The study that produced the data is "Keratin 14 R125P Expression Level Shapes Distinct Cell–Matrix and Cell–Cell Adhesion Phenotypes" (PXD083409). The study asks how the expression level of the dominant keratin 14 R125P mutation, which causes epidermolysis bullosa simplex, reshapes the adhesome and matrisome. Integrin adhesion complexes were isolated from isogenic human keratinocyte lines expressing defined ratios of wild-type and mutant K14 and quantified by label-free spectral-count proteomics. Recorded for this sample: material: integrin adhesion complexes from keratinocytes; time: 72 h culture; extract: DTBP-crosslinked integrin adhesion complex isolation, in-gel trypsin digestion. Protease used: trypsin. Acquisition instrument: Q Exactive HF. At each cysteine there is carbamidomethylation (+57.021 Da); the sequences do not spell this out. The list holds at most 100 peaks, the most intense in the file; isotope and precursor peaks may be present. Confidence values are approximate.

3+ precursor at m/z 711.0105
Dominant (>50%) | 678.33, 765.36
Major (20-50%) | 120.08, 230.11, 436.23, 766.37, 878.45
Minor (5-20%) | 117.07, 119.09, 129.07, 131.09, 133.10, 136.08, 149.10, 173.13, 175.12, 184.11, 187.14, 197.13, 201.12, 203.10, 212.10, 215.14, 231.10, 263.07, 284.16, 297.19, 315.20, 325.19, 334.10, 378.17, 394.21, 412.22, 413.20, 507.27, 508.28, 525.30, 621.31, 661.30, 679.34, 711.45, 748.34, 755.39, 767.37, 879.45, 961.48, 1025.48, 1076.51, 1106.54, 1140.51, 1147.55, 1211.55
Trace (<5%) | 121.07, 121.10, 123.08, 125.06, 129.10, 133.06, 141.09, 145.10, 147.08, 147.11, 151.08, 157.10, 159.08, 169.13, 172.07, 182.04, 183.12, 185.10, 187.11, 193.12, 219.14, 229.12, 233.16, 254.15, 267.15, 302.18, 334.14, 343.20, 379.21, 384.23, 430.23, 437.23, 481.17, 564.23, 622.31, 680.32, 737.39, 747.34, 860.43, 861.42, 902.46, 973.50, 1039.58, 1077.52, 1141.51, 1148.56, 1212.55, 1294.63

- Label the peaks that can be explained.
  - y1, 175.12
- y3, 379.21
- y4, 436.23
- y5, 507.27
- y6, 621.31
- y7, 678.33
- y8, 765.36
- y9, 878.45
- y10, 1025.48
- y11, 1140.51
- y12, 1211.55
- b3, 230.11
- b4, 343.20
- b5, 430.23
- b11, 1106.54
- y7-NH3, 661.30
- y8-NH3, 748.34
- y9-NH3, 861.42
- y10-CH4SO, 961.48
- y11-CH4SO, 1076.51
- y12-CH4SO, 1147.55
- b3-H2O, 212.10
- b4-H2O, 325.19
- b5-H2O, 412.22
- b6-H2O, 525.30
- b8-H2O, 755.39
- b9-H2O, 902.46
- b10-H2O, 973.50
- a4, 315.20
- internal-GT, 159.08
- internal-GN, 172.07
- internal-LS-CO, 173.13
- internal-TL-CO, 187.14
- internal-TL-H2O, 197.13
- internal-LS, 201.12
- internal-TE-CO, 203.10
- internal-TL, 215.14
- internal-TE, 231.10
- internal-DM[+15.9949], 263.07
- internal-TEF, 378.17
- internal-FADM[+15.9949], 481.17
- Imm-F, 120.08
- y5 isotope, 508.28
- y6 isotope, 622.31
- y7 isotope, 679.34
- y8 isotope, 766.37
- y8 2nd isotope, 767.37
- y9 isotope, 879.45
- y11-CH4SO isotope, 1077.52
- y11 isotope, 1141.51
- y12-CH4SO isotope, 1148.56
- y12 isotope, 1212.55

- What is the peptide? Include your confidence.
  {"AGTLSITEFADM[+15.9949]LSGNAGGFR": "confident"}